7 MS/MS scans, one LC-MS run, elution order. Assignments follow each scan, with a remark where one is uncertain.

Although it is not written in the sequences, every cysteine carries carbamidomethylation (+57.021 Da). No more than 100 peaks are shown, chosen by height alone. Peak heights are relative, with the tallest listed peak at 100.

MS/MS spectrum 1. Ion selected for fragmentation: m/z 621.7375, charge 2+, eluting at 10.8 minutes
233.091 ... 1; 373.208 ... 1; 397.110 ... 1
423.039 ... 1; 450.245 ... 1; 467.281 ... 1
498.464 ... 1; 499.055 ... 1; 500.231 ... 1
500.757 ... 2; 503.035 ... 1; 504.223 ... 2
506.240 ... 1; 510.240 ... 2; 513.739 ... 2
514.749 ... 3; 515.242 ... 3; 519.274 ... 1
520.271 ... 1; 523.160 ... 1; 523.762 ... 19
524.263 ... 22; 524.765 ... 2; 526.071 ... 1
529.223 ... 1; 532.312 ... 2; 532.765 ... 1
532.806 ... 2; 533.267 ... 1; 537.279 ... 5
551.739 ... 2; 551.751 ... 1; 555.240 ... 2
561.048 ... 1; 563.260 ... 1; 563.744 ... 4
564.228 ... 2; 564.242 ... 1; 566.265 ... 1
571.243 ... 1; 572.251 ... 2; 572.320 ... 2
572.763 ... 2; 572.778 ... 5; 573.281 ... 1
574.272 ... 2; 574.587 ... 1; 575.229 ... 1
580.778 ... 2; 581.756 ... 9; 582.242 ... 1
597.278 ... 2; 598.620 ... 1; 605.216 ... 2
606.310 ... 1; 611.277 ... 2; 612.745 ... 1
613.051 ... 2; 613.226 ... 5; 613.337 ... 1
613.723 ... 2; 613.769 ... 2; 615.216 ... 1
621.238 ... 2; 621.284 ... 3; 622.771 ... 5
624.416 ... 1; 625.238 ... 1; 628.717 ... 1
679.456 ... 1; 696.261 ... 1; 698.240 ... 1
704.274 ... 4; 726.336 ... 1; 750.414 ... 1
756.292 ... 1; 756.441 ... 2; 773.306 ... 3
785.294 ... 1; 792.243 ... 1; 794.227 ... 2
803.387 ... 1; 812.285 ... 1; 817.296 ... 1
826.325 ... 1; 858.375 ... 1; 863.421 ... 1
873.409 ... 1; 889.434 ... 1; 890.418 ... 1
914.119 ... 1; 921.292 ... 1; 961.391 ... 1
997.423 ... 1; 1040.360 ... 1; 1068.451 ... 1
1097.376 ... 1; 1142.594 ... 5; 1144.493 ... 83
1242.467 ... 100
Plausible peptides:
- RSQS[+79.9663]S[+79.9663]SQFR: 25%
- RS[+79.9663]QSS[+79.9663]SQFR: 15%
- something else: 60%
Positional isomers that this scan does not fully resolve.
What each peak is (first sequence): b6++ at 397.110, y3 at 450.245, y4-H2O at 519.274, y4 at 537.279, y5-H3PO4 at 606.310, precursor-NH3++ at 613.226, precursor-NH3++ 13C at 613.723, y5 at 704.274, y6-H3PO4 at 773.306, b7 at 921.292, precursor at 1242.467

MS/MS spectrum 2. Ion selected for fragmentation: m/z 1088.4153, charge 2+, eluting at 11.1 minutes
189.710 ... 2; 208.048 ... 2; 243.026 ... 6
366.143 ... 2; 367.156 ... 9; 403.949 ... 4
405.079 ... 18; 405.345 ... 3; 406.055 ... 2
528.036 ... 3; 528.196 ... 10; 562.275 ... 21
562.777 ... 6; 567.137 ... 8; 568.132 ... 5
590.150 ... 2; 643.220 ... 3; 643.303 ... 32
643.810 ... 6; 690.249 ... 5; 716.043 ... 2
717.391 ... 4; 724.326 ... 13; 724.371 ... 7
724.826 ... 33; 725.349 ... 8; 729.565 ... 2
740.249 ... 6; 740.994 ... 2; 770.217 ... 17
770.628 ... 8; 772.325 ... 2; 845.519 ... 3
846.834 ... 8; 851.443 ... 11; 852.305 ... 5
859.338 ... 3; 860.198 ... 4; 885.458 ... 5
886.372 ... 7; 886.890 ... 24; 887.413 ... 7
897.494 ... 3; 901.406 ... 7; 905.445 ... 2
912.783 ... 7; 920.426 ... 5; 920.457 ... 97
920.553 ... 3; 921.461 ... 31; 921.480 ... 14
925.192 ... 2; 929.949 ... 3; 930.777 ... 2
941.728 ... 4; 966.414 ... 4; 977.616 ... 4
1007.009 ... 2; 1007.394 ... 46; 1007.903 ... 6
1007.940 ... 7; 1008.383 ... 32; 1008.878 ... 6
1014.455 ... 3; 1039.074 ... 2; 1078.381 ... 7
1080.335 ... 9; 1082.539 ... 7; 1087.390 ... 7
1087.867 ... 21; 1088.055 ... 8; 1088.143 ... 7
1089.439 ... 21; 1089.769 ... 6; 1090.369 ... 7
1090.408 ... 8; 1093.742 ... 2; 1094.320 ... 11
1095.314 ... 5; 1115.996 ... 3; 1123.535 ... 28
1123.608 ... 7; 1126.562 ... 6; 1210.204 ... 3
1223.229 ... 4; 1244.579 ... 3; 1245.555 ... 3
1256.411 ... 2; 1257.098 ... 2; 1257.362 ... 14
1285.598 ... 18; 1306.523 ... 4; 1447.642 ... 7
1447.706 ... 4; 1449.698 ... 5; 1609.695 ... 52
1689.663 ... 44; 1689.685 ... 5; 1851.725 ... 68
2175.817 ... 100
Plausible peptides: unknown

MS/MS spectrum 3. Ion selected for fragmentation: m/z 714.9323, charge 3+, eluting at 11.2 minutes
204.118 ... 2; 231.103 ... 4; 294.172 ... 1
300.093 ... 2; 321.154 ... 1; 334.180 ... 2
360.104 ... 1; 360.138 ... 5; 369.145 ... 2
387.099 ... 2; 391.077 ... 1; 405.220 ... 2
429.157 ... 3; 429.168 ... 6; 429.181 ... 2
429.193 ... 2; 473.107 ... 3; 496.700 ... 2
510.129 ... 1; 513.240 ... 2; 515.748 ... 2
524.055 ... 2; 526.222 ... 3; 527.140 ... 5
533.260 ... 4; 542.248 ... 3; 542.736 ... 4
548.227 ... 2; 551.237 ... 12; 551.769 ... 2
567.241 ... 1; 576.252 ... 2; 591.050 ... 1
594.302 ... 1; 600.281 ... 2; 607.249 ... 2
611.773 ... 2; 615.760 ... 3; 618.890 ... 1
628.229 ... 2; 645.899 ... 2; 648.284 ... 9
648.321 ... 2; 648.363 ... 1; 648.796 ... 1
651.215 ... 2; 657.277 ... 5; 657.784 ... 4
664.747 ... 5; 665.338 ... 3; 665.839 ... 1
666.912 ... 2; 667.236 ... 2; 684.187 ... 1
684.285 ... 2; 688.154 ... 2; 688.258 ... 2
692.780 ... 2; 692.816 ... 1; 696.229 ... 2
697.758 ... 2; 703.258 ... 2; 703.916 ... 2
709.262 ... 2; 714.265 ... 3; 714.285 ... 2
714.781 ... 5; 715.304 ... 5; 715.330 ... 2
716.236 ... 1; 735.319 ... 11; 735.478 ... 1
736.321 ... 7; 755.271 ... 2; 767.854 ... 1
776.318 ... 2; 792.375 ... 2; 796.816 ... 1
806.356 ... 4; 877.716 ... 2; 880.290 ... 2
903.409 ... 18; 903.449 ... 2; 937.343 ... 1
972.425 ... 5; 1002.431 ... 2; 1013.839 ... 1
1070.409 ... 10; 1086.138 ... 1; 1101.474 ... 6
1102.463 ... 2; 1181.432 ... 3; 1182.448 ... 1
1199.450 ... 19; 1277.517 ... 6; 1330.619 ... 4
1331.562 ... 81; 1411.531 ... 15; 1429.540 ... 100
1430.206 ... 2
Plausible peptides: unknown

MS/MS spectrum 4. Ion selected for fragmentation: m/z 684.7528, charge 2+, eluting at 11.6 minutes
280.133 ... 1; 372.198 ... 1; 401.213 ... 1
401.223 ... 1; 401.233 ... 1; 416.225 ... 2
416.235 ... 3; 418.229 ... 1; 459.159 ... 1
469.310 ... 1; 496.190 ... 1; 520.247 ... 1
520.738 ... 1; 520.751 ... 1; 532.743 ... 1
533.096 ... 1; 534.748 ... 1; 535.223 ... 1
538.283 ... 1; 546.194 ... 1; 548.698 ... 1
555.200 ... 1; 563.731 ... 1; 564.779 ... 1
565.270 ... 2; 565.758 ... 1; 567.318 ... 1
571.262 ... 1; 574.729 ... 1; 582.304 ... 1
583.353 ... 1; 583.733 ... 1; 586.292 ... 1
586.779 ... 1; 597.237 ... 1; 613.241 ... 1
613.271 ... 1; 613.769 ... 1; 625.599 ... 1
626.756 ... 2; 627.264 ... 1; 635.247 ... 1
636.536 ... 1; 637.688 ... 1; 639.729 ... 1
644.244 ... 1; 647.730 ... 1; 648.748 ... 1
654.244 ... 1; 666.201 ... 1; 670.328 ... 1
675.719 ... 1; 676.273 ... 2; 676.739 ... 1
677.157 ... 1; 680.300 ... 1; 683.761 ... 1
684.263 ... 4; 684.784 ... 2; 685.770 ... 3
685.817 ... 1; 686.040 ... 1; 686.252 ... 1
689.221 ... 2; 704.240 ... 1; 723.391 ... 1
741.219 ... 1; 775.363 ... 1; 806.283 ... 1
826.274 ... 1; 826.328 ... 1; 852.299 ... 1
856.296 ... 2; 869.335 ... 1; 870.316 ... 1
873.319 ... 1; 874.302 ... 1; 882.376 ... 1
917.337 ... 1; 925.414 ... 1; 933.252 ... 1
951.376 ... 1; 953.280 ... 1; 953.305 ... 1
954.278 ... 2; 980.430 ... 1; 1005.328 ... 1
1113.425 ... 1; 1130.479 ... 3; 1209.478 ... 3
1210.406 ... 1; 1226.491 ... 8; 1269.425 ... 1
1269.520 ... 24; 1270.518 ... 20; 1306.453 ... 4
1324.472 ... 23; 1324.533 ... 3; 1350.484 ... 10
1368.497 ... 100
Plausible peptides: no confident match

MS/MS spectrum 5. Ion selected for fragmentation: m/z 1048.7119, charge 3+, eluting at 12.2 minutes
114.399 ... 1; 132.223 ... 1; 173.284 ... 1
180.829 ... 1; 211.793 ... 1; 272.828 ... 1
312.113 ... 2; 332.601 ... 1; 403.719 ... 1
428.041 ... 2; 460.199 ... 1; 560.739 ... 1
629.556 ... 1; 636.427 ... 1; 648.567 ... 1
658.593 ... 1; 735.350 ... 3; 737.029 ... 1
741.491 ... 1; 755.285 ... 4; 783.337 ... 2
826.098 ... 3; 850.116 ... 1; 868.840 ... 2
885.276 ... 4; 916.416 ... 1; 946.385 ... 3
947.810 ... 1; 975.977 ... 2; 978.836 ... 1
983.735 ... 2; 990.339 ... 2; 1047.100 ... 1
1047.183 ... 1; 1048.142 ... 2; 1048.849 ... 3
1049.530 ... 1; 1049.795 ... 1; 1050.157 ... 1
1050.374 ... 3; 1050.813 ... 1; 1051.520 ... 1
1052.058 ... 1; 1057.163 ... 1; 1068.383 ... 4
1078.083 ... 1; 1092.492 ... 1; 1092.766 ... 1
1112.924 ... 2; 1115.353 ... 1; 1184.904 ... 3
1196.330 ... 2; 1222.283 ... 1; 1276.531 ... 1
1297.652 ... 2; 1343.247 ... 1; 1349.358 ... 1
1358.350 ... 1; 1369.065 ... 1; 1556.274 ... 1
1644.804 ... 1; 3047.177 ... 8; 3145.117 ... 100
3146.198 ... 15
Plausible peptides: none found

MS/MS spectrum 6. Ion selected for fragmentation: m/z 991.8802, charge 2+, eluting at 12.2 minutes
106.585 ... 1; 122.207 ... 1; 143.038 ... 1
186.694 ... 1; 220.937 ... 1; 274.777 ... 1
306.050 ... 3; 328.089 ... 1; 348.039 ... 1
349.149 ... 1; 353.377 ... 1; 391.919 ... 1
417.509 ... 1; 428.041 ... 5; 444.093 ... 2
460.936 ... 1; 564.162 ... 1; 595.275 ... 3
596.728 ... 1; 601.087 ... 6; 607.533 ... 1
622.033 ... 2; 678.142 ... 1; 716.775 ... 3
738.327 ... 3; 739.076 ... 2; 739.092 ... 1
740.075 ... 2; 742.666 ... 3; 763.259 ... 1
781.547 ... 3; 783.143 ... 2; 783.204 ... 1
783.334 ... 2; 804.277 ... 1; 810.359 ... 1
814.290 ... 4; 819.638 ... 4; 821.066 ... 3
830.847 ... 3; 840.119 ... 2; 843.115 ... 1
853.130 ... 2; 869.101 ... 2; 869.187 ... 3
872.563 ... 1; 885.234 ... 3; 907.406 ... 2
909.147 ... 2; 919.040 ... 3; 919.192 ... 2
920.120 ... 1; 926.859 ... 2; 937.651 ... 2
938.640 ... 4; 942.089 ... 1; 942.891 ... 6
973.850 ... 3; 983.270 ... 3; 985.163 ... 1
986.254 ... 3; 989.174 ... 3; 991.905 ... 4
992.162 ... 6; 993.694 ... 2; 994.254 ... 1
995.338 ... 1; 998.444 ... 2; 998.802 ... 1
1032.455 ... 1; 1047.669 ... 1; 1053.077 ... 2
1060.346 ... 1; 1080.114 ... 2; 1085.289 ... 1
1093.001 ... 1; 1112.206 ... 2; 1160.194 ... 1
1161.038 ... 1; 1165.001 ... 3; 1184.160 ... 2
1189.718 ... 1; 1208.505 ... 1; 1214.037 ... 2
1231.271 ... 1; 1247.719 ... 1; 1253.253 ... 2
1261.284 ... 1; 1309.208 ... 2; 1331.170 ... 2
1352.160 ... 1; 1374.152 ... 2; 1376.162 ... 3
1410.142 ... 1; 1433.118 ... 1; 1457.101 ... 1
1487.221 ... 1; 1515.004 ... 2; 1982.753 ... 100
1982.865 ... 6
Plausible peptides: none found

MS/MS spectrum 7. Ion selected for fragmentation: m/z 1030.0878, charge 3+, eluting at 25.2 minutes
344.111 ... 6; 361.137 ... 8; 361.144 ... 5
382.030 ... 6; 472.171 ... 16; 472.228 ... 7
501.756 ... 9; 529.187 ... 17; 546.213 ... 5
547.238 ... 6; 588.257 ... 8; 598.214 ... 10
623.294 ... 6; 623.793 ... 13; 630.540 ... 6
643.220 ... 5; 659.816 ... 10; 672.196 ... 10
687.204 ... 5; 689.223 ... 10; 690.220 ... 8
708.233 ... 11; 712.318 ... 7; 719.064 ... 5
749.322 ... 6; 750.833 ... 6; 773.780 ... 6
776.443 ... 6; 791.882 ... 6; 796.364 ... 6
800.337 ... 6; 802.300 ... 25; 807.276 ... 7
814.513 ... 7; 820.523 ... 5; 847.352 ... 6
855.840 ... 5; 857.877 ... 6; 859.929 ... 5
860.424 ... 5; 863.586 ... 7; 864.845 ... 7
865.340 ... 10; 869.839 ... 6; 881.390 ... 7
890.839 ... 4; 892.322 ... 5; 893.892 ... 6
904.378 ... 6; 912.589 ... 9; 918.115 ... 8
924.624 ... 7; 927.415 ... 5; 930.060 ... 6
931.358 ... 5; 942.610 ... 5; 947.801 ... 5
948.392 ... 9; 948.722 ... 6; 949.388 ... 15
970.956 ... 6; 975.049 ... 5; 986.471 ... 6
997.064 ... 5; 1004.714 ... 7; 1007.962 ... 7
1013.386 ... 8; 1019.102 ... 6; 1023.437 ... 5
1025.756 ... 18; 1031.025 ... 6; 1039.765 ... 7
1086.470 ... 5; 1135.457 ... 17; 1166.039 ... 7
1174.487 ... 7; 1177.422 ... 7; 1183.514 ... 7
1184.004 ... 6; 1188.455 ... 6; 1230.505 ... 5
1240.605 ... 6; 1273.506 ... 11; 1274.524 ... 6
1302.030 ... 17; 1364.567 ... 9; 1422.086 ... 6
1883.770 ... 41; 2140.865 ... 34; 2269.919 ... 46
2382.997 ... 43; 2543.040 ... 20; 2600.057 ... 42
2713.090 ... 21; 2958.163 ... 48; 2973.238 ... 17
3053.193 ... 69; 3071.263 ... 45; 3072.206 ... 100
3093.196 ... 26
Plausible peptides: no peptide assigned

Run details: The biological source of the sample is Homo sapiens. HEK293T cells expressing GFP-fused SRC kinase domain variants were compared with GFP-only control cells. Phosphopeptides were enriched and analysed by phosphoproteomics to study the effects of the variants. Sample details: strain: HEK293T; material: cell lysate; extract: TiO2 phosphopeptide enrichment. The peptides come from proteins digested with trypsin.